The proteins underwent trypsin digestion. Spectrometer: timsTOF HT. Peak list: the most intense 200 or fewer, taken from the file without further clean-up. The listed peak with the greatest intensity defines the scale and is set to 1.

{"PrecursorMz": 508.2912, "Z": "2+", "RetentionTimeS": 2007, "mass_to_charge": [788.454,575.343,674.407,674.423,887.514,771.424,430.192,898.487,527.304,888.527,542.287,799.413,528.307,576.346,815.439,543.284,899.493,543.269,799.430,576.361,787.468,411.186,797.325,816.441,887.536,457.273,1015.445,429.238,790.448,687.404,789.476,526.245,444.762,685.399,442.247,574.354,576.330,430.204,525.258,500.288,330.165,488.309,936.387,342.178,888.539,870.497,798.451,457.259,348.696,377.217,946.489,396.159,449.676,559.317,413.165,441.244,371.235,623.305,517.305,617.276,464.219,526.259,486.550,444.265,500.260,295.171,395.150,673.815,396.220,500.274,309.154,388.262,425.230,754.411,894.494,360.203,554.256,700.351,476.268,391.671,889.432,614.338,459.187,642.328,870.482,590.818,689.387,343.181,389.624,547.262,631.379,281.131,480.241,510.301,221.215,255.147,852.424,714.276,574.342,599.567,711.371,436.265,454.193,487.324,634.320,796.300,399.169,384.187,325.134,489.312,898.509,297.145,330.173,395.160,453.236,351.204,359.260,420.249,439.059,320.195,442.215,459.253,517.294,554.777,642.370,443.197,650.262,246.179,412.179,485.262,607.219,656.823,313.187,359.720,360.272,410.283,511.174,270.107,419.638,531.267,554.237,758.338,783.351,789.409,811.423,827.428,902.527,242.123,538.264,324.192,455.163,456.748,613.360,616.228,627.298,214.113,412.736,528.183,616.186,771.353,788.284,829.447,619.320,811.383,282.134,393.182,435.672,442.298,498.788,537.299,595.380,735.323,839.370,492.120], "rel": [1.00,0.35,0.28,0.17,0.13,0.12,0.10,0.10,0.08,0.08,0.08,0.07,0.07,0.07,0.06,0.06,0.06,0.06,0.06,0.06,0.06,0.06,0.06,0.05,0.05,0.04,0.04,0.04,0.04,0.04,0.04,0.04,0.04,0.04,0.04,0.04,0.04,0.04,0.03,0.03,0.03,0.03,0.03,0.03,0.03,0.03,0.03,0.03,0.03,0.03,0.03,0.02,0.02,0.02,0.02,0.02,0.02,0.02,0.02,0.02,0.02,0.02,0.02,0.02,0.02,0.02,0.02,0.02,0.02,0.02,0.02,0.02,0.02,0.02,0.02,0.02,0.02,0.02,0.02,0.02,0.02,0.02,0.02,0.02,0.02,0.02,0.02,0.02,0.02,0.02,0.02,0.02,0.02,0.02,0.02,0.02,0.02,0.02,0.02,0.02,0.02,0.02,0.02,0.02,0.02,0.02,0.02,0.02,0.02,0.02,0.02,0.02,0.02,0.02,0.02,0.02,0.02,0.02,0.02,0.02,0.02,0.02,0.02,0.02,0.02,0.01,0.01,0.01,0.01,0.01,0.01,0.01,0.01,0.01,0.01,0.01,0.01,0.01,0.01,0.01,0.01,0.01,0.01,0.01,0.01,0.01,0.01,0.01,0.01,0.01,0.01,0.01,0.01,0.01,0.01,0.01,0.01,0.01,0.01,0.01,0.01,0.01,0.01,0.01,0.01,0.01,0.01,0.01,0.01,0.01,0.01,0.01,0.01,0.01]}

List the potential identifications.
* GAVNVSQ(deam)LVK: 95%

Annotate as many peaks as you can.
ion	m/z
y2	246.18
y3	359.26
y4	488.31
y5	575.34
y6	674.41
y7	788.45
y8	887.51
y8^2+	444.27
b4	342.18
b5	441.24
y7-17	771.42
y8-17	870.50
int. VNV	313.19
int. SQ(deam)L	330.17
int. VSQ(deam)L	429.24
int. NVSQ(deam)	430.19
y4 13C	489.31
y5 13C	576.35

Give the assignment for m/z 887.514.
The signal at m/z 887.514 is annotated y8: the last 8 residues (VNVSQLVK), charge 1+.

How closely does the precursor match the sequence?
m/z (calc) = 508.2928; error = -3.1 ppm.

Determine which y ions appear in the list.
y2, y3, y4, y5, y6, y7 and y8.

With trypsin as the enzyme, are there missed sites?
No missed sites.